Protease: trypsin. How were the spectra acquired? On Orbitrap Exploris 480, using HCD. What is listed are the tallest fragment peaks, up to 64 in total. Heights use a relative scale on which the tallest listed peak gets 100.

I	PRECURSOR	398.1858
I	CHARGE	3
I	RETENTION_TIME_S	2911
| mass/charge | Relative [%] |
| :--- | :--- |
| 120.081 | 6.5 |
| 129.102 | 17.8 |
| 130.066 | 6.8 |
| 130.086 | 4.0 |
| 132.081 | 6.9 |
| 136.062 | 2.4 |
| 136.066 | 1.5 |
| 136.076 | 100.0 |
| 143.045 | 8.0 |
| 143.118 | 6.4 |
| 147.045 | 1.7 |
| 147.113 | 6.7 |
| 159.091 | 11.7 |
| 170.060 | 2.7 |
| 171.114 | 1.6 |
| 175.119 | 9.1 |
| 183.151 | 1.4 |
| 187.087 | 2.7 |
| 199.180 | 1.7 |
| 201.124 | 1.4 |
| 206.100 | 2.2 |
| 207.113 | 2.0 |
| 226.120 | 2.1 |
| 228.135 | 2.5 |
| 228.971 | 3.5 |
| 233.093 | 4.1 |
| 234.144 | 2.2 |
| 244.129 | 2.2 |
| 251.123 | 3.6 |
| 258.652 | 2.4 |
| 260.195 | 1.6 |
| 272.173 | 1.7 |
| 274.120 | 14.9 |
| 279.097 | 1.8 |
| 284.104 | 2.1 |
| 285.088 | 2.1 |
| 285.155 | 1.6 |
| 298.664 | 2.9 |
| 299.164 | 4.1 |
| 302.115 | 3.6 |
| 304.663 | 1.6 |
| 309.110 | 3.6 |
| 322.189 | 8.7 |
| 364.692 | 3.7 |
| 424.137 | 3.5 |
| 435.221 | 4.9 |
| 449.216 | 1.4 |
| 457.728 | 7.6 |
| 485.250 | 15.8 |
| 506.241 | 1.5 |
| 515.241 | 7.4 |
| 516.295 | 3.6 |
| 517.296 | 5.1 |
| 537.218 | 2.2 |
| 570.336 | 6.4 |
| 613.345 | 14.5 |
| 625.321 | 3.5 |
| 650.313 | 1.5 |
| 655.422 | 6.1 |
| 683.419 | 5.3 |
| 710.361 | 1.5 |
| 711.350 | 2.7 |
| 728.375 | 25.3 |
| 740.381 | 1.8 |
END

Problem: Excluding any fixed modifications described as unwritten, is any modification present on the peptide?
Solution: The answer is no.

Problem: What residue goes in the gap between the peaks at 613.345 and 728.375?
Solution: Taking the difference yields 115.030, in agreement with aspartate (D), residue mass 115.027.

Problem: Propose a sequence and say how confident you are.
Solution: YDWDKYFR [99%]

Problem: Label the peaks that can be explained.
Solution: Imm-Y (136.076), y5 (728.375), y3 (485.250), internal DW-CO (274.120), y4 (613.345), Imm-W (159.091), y1 (175.119), y2 (322.189), y6^2+ (457.728), y7^2+ (515.241), Imm-F (120.081), y5^2+ (364.692), internal DW (302.115), y4-NH3^2+ (298.664), y5-NH3 (711.350), internal DK (244.129), b2 (279.097), y5-H2O (710.361), y7-H2O^2+ (506.241), y6-NH3^2+ (449.216)

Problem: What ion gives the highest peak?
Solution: m/z 136.076 is Imm-Y: the immonium ion of tyrosine.

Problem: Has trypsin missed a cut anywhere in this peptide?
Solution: 1 left uncut: after K5.

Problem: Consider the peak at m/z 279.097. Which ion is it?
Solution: mz=279.097; ion=b2; description=the first 2 residues (YD), charge 1+